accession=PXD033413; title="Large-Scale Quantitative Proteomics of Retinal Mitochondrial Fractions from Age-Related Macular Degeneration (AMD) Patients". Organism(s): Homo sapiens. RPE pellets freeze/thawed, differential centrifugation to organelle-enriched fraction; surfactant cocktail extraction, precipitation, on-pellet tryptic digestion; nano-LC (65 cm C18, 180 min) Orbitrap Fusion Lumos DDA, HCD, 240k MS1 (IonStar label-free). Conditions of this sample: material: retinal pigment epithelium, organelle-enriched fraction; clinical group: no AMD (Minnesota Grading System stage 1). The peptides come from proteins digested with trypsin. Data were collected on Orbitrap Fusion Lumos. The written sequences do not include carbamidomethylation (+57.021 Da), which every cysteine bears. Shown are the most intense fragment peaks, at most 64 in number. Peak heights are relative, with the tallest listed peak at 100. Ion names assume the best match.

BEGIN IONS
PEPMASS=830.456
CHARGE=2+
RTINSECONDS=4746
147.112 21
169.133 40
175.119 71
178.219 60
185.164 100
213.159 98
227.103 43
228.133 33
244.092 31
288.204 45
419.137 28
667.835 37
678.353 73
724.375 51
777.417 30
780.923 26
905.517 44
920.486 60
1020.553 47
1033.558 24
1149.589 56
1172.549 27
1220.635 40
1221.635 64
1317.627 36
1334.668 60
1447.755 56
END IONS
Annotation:
- 175.12: y_1 +R
- 288.20: y_2 +I
- 678.35: y_5 +FNE
- 777.42: y_6 +V
- 905.52: y_7 +K
- 1020.55: y_8 +D
- 1149.59: y_9 +E
- 1220.64: y_10 +A
- 1334.67: y_11 +N
- 667.84: y_11 2+
- 1447.76: y_12 +L
- 724.38: y_12 2+
- 780.92: y_13 2+ +L
- 213.16: b_2 +VL
- 1317.63: y_11-NH3
- 185.16: a_2
- 228.13: int(LN)
- 244.09: int(NE)
Plausible peptides: {"VLLNAEDKVFNEIR": "99%"}
PTMs: none
Share of listed intensity explained: 72%
Backbone bonds with an ion: 11 of 13
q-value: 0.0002
Precursor neutral mass: 1658.897 Da